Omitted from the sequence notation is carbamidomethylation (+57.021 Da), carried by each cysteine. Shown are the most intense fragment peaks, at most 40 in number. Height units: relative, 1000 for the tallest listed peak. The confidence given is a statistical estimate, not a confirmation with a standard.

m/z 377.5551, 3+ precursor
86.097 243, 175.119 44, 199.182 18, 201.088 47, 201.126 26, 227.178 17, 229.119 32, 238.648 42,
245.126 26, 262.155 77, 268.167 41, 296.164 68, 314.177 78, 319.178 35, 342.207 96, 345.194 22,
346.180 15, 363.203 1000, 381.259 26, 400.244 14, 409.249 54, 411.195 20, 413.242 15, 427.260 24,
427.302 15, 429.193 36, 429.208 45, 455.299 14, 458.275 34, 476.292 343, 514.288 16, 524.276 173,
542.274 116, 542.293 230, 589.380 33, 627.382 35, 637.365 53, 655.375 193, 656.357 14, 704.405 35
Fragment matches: 363.203 (y3), 476.292 (y4), 86.097 (L/I immonium), 542.293 (b5), 655.375 (b6), 524.276 (b5-H2O), 342.207 (int(ILD)), 314.177 (b3), 262.155 (y2), 296.164 (b3-H2O), 409.249 (y7 2+), 637.365 (b6-H2O), 201.088 (b2), 175.119 (y1), 238.648 (y4 2+), 627.382 (a6), 704.405 (y6), 458.275 (y4-H2O), 589.380 (y5), 229.119 (int(LD)), 245.126 (y2-NH3), 201.126 (int(LD-CO)), 427.260 (b4), 345.194 (y3-H2O), 199.182 (int(IL-CO)), 227.178 (int(IL)), 413.242 (int(AILD)), 346.180 (y3-NH3), 400.244 (y7-H2O 2+)
Possible sequences:
* EAILDIITSR (0.99)
Modified residues: none; Chemical formula: C49H87N13O17; Precursor mass error: +8.1 ppm; Intensity explained: 89%; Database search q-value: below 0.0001; Protein's organism: Homo sapiens; Observed mass: 1129.643 Da; Residues the ladder does not order: E1-A2

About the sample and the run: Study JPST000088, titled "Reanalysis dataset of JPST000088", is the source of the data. This one is from Homo sapiens. enzyme=trypsin. Spectra were acquired on TripleTOF 5600.